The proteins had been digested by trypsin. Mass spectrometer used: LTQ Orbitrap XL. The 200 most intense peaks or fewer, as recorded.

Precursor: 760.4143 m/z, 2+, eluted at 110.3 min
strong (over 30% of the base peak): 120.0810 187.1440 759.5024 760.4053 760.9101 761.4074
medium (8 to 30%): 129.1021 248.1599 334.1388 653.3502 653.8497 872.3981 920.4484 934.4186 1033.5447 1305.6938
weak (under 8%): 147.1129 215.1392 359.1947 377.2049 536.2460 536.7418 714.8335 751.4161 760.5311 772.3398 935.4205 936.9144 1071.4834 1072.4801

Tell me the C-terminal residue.
Lysine, K.

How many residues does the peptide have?
A total of 14 residues.

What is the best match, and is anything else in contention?
TIGSKIDDSLIETK
Match confidence: 85%
Close rivals: TLGSKIDDSLIETK (10%)
The sequence fits with Ile and with Leu.

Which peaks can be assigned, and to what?
| m/z | ion |
|---|---|
| 129.1021 | y1-H2O |
| 147.1129 | y1 |
| 187.1440 | a2 |
| 215.1392 | b2 |
| 248.1599 | y2 |
| 359.1947 | b4 |
| 377.2049 | y3 |
| 653.3502 | y12^2 |
| 653.8497 | y12^2 13C |
| 751.4161 | parent-H2O^2 |
| 920.4484 | y8 |
| 1033.5447 | y9 |
| 1305.6938 | y12 |

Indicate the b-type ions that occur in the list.
b2 and b4.

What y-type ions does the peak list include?
y1, y2, y3, y8, y9 and y12.

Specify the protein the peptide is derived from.
Lipoprotein (PP_1322, Q88N90), residues 40 to 53.